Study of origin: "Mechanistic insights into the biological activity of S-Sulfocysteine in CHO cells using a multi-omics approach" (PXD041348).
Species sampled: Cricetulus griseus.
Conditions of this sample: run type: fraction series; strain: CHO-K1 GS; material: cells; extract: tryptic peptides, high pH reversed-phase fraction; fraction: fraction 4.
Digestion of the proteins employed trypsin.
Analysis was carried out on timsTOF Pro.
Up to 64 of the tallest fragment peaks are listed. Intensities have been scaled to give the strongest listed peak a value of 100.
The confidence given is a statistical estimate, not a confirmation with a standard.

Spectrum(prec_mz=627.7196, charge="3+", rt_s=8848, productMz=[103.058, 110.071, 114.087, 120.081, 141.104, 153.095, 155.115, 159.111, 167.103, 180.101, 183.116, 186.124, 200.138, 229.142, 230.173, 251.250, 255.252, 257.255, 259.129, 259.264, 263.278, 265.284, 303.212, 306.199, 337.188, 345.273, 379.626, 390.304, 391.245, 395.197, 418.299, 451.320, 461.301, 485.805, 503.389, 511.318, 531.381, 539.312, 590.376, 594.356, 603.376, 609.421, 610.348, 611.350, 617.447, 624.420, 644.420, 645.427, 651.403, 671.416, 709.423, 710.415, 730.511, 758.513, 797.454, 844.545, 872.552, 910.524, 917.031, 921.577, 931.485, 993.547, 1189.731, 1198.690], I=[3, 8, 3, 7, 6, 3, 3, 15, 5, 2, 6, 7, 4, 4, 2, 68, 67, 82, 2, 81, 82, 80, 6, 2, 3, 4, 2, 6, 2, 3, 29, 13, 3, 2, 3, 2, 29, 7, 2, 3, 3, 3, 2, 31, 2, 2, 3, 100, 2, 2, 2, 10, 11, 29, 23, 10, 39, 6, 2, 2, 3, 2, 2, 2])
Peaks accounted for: [(451.320, "y1"), (611.350, "y2"), (710.415, "y3"), (797.454, "y4"), (910.524, "y5"), (418.299, "b1"), (531.381, "b2"), (645.427, "b3"), (758.513, "b4"), (872.552, "b5"), (610.348, "y8-NH3²⁺"), (390.304, "a1"), (503.389, "a2"), (730.511, "a4")]
Proposed sequence: (tmtpro)-LININVLSVC(cam)K(tmtpro)
Probability: 99%
Mods: a TMTpro tag on the N-terminus, carbamidomethylation on C10 and a TMTpro tag on K11
Molecular formula: C72[13C]14H151N17[15N]4O22S
Calculated monoisotopic mass: 1880.1414 Da
Precursor mass error: -2.4 ppm
Share of listed intensity explained: 35%
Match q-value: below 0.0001
From protein: Very-long-chain 3-oxoacyl-CoA reductase (Hsd17b12, G3HWX8)
Residues: 157-167
Taxon: Cricetulus griseus
Measured neutral mass: 1880.137 Da